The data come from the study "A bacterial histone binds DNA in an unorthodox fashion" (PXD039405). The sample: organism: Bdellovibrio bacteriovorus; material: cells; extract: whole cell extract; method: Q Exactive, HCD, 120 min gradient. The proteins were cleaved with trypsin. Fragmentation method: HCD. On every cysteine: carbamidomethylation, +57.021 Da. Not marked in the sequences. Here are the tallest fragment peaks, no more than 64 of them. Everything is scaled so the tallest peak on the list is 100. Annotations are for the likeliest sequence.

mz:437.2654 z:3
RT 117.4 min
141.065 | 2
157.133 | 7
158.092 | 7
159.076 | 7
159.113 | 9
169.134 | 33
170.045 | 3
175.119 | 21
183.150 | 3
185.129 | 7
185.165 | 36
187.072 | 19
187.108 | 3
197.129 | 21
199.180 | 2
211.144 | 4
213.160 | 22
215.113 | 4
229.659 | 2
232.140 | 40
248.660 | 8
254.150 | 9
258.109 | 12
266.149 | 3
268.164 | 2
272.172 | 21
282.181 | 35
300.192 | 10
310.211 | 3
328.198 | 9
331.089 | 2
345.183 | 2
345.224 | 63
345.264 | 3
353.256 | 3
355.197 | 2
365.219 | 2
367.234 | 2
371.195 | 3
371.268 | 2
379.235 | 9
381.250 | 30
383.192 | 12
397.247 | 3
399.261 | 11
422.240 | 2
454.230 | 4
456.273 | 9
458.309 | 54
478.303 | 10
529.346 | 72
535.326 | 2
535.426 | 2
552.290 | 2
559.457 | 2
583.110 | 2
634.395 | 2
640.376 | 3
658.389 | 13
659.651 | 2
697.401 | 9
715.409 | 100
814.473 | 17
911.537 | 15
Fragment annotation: 157.133 = internal AL-CO; 158.092 = y1-NH3; 159.076 = internal GE-CO; 159.113 = internal VS-CO; 169.134 = internal VP-CO; 175.119 = y1; 185.129 = internal AL; 185.165 = a2; 187.072 = internal GE; 187.108 = internal VS; 197.129 = internal VP; 213.160 = b2; 215.113 = y2-NH3; 229.659 = y4²⁺; 232.140 = y2; 254.150 = internal PVG; 258.109 = internal GEA; 282.181 = b3-H2O; 300.192 = b3; 328.198 = y3-NH3; 345.224 = y3; 371.195 = internal GEAL; 371.268 = a4; 381.250 = b4-H2O; 383.192 = internal PVGE; 399.261 = b4; 454.230 = internal PVGEA; 456.273 = y9²⁺; 458.309 = y4; 478.303 = b5-H2O; 529.346 = y5; 634.395 = b7-H2O; 640.376 = y6-H2O; 658.389 = y6; 697.401 = y7-H2O; 715.409 = y7; 814.473 = y8; 911.537 = y9
Matches:
* IVSVPVGEALLGR, probability 0.99
Modifications: none
Chemical formula: C59H104N16O17
Monoisotopic mass: 1308.7765 Da
Species: Bdellovibrio bacteriovorus